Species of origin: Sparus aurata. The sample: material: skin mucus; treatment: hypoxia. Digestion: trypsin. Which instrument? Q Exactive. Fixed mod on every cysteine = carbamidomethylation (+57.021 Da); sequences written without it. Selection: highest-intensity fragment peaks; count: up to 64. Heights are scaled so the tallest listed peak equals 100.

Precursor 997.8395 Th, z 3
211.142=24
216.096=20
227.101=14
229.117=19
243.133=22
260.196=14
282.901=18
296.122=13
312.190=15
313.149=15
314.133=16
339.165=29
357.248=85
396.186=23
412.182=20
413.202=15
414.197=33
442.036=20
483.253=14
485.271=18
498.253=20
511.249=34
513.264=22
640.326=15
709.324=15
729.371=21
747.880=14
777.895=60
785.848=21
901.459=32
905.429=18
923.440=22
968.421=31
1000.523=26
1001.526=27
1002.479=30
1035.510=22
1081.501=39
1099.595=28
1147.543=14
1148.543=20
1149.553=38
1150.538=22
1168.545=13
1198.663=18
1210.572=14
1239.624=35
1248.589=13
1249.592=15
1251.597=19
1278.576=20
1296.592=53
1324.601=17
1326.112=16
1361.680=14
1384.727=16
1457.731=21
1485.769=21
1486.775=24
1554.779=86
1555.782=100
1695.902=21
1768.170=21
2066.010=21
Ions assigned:
y2 +IK: 260.196
y3 +P: 357.248
y8: 901.459
y9 +V: 1000.523
y10 +V: 1099.595
y11 +V: 1198.663
y13 +GE: 1384.727
y14 +T: 1485.769
y16 +PL: 1695.902
b7: 709.324
b9 +CV: 968.421
b10 +I: 1081.501
b11 +S: 1168.545
b12 +Q: 1296.592
b11-H2O: 1150.538
b12-H2O: 1278.576
internal PLT: 312.190
internal SQP: 313.149
internal PLTGE: 498.253
y9 M+1: 1001.526
y14 M+1: 1486.775
ID: GHLDATNCVISQPLTGEVVVENSDVPIK
Posterior probability: 90%
Alternatives: n/a
Modified residues: only the fixed ones; Bond coverage: 13 of 27; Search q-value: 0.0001; From protein: Vacuolar protein sorting-associated protein 26C (VPS26C, A0A671ULK4); Location: 180-207; Species: Sparus aurata